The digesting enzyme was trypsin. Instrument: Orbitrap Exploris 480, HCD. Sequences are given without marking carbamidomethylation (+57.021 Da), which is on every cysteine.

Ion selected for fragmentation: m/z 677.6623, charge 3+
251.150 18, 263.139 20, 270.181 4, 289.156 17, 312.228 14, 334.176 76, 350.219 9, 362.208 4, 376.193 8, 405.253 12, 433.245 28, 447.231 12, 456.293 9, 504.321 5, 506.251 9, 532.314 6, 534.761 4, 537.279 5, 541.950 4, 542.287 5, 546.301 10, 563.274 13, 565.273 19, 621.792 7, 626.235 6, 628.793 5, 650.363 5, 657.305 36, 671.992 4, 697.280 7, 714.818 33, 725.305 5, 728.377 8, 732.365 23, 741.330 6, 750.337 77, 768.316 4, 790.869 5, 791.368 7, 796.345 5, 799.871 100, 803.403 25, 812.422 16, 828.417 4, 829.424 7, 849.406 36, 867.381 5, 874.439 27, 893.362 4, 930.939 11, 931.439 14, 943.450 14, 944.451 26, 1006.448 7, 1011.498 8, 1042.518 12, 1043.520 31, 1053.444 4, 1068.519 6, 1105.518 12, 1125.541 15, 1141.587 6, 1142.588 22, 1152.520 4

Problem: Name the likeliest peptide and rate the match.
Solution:
* GLYVVADGMGGHAAGEVASNR, 99%

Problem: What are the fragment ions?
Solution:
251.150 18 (?), 263.139 20 (int(YV)), 270.181 4 (int(VVA)), 289.156 17 (?), 312.228 14 (?), 334.176 76 (b3), 350.219 9 (?), 362.208 4 (int(YVV)), 376.193 8 (y3), 405.253 12 (a4), 433.245 28 (b4), 447.231 12 (y4), 456.293 9 (?), 504.321 5 (a5), 506.251 9 (y10 2+), 532.314 6 (b5), 534.761 4 (y11 2+), 537.279 5 (?), 541.950 4 (?), 542.287 5 (?), 546.301 10 (y5), 563.274 13 (y12 2+), 565.273 19 (?), 621.792 7 (?), 626.235 6 (?), 628.793 5 (y13 2+), 650.363 5 (?), 657.305 36 (y14 2+), 671.992 4 (precursor-NH3 3+), 697.280 7 (?), 714.818 33 (y15 2+), 725.305 5 (?), 728.377 8 (?), 732.365 23 (y7), 741.330 6 (y16-H2O 2+), 750.337 77 (y16 2+), 768.316 4 (?), 790.869 5 (y17-H2O 2+), 791.368 7 (y17-H2O 2+ M+1), 796.345 5 (?), 799.871 100 (y17 2+), 803.403 25 (y8), 812.422 16 (?), 828.417 4 (?), 829.424 7 (?), 849.406 36 (y18 2+), 867.381 5 (?), 874.439 27 (y9), 893.362 4 (?), 930.939 11 (y19 2+), 931.439 14 (y19 2+ M+1), 943.450 14 (?), 944.451 26 (?), 1006.448 7 (?), 1011.498 8 (y10), 1042.518 12 (?), 1043.520 31 (?), 1053.444 4 (?), 1068.519 6 (y11), 1105.518 12 (?), 1125.541 15 (y12), 1141.587 6 (?), 1142.588 22 (?), 1152.520 4 (?)

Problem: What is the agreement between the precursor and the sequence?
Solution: Calculation gives m/z 677.6619, hence an error of +0.5 ppm.

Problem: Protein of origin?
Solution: Protein phosphatase/cyclic nucleotide-binding domain protein (MXAN_4398, Q1D452), residues 31 to 51.

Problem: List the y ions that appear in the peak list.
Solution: y3, y4, y5, y7, y8, y9, y10, y11, y12, y13, y14, y15, y16, y17, y18 and y19.

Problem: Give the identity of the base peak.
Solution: The ion at m/z 799.871 is y17 2+, corresponding to the last 17 residues (VADGMGGHAAGEVASNR), charge 2+.